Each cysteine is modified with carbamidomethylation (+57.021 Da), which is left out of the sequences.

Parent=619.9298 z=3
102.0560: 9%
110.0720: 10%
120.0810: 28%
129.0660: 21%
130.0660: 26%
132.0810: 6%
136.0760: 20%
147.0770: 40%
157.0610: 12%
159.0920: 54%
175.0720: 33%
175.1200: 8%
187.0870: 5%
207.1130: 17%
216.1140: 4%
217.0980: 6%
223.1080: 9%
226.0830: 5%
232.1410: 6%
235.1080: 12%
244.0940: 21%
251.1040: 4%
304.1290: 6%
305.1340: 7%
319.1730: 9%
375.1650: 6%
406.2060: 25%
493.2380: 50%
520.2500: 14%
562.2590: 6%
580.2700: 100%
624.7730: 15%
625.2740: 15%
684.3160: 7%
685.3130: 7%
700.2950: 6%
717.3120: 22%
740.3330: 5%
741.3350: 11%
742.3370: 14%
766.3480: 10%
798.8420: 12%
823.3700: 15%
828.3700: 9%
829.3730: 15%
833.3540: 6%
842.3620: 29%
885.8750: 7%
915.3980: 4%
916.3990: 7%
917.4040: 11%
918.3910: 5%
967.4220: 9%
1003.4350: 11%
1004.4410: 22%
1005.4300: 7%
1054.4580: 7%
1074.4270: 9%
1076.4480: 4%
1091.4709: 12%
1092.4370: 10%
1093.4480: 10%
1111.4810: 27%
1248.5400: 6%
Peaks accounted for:
175.1200	y1
232.1410	y2
319.1730	y3
406.2060	y4
493.2380	y5
580.2700	y6
766.3480	y7
823.3700	y8
967.4220	y10
1054.4580	y11
1111.4810	y12
1248.5400	y13
624.7730	y13 2+
717.3120	y15 2+
798.8420	y16 2+
842.3620	y17 2+
885.8750	y18 2+
175.0720	b2
1092.4370	b12
562.2590	y6-H2O
375.1650	y7-NH3 2+
833.3540	y17-H2O 2+
157.0610	b2-H2O
244.0940	b3-H2O
1074.4270	b12-H2O
147.0770	a2
223.1080	SY-CO internal
251.1040	SY internal
110.0720	imm H
136.0760	imm Y
159.0920	imm W
625.2740	y13 2+ isotope
1093.4480	b12 isotope
Candidate: SSSYGQHGSGSGWSSSSGR
Confidence: 0.99
Chemical formula: C74H108N26O31
Matched intensity: 66%
Cleavages seen: 16 of 18
Protein: Hornerin (HRNR, Q86YZ3)
Measured neutral mass: 1856.768 Da
Specificity: one end was not made by the enzyme
Order not fixed by the main ion series: G5-Q6, G10-S11

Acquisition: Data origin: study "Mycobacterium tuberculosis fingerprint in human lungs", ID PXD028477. The study covers Homo sapiens and Mycobacterium tuberculosis H37Rv. Experimental condition: material: exhaled breath condensate; extract: total protein, trypsin digest. Cleaved with trypsin. These spectra were measured on Q Exactive HF-X.